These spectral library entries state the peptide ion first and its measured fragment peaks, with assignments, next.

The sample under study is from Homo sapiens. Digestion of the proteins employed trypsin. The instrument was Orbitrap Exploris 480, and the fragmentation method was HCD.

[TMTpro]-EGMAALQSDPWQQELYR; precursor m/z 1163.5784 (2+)
120.081 47
136.076 64 Imm-Y
138.055 43
157.692 37
175.119 145 y1
184.420 38
226.660 72
226.669 114
230.170 95
262.394 39
284.140 88 internal PW
305.214 70 cleaved tag
406.261 41 a1
408.674 39
412.197 75 internal PWQ
434.257 82 b1
445.554 39
451.265 84 y3
491.278 119 b2
540.255 74 internal PWQQ
556.559 43
594.324 63 a3
617.245 66
622.319 112 b3
669.295 42 internal PWQQE
693.356 150 b4
717.388 41
764.394 131 b5
781.790 37
824.828 41
877.476 93 b6
925.946 35
1102.534 65 y8-NH3
1119.557 999 y8
1119.663 66
1207.596 108 b9
1469.402 67
1644.627 41
1732.771 45
2115.876 71
2120.925 51
2172.043 49
2386.805 90
Match confidence: very strong, 99%

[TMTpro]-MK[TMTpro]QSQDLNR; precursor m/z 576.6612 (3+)
110.071 584
112.087 313 Imm-R-NH3
113.071 106
115.087 223
116.071 91
120.081 174
136.076 548
158.092 270 y1-NH3
173.150 97
175.119 928 y1
179.170 115
193.097 117
223.042 142
228.134 86
230.170 480
232.177 125
233.180 217
255.145 83
272.136 118 y2-NH3
285.010 118
289.162 90 y2
305.214 498 cleaved tag
323.225 164
355.070 179
365.237 116
388.288 276
399.086 79
402.246 999 y3
408.261 106 a1
434.782 119 b2^2
436.256 124 b1
451.320 182
498.811 80 b3^2
508.340 129
517.273 112 y4
532.289 145
538.351 83
540.995 86
559.005 149
663.870 132 b6^2
706.353 80
732.364 103 y6
752.374 87
784.424 83
784.924 164
785.927 181
787.428 218
860.424 111 y7
1016.496 94
1343.690 103
1389.686 98
1390.677 125
1394.701 101
1396.694 103
1400.715 140
1405.702 195
1407.698 536
1411.720 188
1413.722 384
1415.729 284
1417.735 547
1419.736 349
1436.695 87
1438.700 82
Match confidence: very strong, 99%

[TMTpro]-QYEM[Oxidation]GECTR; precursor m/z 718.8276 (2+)
110.071 425
112.051 377
112.087 430 Imm-R-NH3
136.062 317
141.131 196
170.630 184
173.497 221
175.119 999 y1
176.288 190
181.780 199
189.786 160
226.668 236
259.140 369 y2-NH3
308.027 193
367.721 179
379.176 287 y3
433.272 226 b1
552.528 201
568.346 200 a2
590.154 220
596.335 235 b2
608.225 174
617.240 314
638.820 179
648.277 386 y6-CH4SO
679.933 213
686.828 669 precursor-CH4SO^2
725.381 277 b3
746.696 214
839.735 185
923.157 259
944.301 187
1200.508 229
1211.515 474
1212.514 643
1215.524 377
1216.530 498
1217.532 677
1469.382 239
1476.854 236
Match confidence: very strong, 99%